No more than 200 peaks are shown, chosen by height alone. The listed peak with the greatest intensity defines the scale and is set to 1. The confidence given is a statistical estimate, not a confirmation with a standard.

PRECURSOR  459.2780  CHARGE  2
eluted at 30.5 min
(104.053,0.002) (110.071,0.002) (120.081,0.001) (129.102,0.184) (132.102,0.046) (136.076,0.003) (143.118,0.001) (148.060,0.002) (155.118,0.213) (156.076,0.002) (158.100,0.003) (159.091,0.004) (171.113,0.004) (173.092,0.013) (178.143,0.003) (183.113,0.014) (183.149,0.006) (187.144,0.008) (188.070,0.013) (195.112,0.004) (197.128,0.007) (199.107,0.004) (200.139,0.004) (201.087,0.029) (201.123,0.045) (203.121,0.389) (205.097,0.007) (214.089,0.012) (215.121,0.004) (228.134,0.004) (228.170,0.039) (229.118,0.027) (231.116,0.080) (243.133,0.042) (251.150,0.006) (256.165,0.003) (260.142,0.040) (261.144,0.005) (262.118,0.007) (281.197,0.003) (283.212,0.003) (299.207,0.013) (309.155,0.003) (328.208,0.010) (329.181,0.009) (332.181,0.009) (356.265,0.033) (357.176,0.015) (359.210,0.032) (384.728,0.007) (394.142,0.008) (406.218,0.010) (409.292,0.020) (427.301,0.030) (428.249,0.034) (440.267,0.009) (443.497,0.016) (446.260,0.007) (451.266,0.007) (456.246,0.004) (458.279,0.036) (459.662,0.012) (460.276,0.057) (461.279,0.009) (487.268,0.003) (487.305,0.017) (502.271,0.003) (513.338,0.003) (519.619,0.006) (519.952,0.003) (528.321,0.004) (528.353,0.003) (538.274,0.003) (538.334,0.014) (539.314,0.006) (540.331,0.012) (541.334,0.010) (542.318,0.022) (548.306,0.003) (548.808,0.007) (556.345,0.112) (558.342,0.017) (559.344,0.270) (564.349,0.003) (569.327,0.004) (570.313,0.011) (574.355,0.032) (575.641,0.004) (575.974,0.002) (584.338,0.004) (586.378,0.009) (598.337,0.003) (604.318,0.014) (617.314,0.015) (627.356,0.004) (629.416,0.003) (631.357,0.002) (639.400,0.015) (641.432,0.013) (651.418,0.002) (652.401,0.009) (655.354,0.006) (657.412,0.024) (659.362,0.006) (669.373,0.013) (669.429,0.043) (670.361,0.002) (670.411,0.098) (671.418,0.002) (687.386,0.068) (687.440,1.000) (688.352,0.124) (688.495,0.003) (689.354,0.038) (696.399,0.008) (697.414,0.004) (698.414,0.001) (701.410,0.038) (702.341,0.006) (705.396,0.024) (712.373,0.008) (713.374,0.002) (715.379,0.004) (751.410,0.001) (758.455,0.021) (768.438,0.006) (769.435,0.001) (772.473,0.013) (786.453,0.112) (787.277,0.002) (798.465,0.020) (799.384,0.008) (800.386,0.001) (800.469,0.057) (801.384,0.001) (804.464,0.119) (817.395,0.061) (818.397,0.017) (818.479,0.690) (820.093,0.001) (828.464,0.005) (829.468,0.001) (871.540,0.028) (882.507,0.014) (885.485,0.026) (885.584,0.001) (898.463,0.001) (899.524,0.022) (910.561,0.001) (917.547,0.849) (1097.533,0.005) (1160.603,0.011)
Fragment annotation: y(1) at 132.102, y(3) at 332.181, y(5) at 559.344, y(6) at 687.440, y(7) at 818.479, b(2) at 231.116, b(3) at 359.210, b(5) at 586.378, b(6) at 657.412, b(7) at 786.453, y(2)-18 at 243.133, y(5)-17 at 542.318, y(6)-18 at 669.429, y(6)-17 at 670.411, y(7)-18 at 800.469, b(4)-18 at 440.267, b(6)-18 at 639.400, b(7)-18 at 768.438, b(7)-18^2 at 384.728, a(2) at 203.121, a(6) at 629.416, a(7) at 758.455, prec at 917.547, internal AE-28 at 173.092, internal KA at 200.139, internal AE at 201.087, internal KV at 228.170, internal MK at 260.142, internal VKA at 299.207, internal KAE at 329.181, internal KVK at 356.265, internal KVKA at 427.301, internal VKAE at 428.249, internal MKVK at 487.305, imm M at 104.053, internal MK 13C at 261.144, y(6)-17 13C at 671.418, b(7)-18 13C at 769.435
Peptide: VMKVKAEL (prob. 99%)
Monoisotopic mass: 916.5416 Da
Mass error: -0.1 ppm
Intensity explained: 69%
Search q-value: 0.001
From protein: Adenylosuccinate lyase (ADSL, P30566)
Location: 475-482
Protein's organism: Homo sapiens
Order not shown by the fragments: V4-K5
Likely also present: VEAARGAGW, 2+, precursor 458.74. Ions: y(1) at 205.097, b(2) at 229.118, y(2) at 262.118, y(6) at 617.314, b(7) at 655.354, y(7) at 688.352, b(8) at 712.373, y(8) at 817.395

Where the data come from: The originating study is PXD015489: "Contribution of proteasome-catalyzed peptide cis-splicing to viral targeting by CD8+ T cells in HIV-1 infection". Species sampled: Homo sapiens. Recorded for this sample: strain: C8166; material: T cell line cells; treatment: HIV-1 IIIB infection; extract: HLA class I-bound peptides (W6/32 immunoprecipitation). Enzyme field: none; sample not digested. The instrument used was Orbitrap Fusion Lumos.